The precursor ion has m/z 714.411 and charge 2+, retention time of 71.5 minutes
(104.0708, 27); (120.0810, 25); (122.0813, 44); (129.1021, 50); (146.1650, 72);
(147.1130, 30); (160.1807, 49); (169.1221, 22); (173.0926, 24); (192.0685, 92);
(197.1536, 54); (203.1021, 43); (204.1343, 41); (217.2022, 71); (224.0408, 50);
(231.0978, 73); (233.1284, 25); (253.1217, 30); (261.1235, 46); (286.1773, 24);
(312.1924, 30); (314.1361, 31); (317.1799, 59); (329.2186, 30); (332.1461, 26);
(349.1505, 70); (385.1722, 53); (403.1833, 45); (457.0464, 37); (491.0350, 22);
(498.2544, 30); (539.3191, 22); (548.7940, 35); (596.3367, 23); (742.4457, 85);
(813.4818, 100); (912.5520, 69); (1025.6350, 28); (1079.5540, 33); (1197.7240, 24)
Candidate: TETALVAPKEALGK
How sure: very strong
Modified residues: none | Theoretical neutral mass: 1426.8031 Da | Bond coverage: 8 of 13 | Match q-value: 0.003 | Observed mass: 1426.807 Da | Peptide ends: one end was not made by the enzyme | Order taken from the database: T1-E2, P8-L12
Fragment annotation: 129.10 is y1-H2O | 147.11 is y1 | 203.10 is a2 | 204.13 is y2 | 231.10 is b2 | 286.18 is internal-TAL | 314.14 is b3-H2O | 332.15 is b3 | 385.17 is b4-H2O | 403.18 is b4 | 498.25 is b5-H2O | 539.32 is internal-PKEAL | 596.34 is internal-PKEALG | 742.45 is y7 | 813.48 is y8 | 912.55 is y9 | 1025.64 is y10 | 1197.72 is y12

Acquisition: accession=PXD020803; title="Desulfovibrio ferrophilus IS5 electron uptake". Sample origin: Desulfovibrio ferrophilus. Sample conditions: strain: IS5; material: whole cells. Enzymatic digestion was performed using trypsin. Note that the instrument was Q Exactive HF.